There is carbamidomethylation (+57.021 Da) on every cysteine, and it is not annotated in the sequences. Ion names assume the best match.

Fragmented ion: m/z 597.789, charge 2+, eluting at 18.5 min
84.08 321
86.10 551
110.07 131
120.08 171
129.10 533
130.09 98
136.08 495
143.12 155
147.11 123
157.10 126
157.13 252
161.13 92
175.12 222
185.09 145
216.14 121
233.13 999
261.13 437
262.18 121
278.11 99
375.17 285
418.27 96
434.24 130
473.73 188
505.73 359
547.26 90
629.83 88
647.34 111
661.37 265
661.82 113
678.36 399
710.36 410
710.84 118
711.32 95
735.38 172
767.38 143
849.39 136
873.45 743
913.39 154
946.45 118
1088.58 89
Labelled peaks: {"86.10": "immonium L/I", "120.08": "immonium F", "157.13": "a2", "175.12": "y1", "505.73": "y9++", "711.32": "y6", "913.39": "y8"}
Shortlist:
  AIPSDGNFAM[+15.9949]R - 0.90
Explained intensity: 19%
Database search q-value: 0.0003
Protein match: Aromatic-L-amino-acid decarboxylase (DDC, P20711)
Order not fixed by the main ion series: A1-I2, S4-D5, G6-M10

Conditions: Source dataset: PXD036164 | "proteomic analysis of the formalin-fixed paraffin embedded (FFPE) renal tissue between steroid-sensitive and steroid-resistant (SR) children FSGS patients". The sample comes from Homo sapiens. Conditions of this sample: material: kidney biopsy, formalin-fixed paraffin-embedded; clinical group: focal segmental glomerulosclerosis (children). The peptides result from digestion with trypsin. Which instrument and fragmentation? Q Exactive HF and HCD.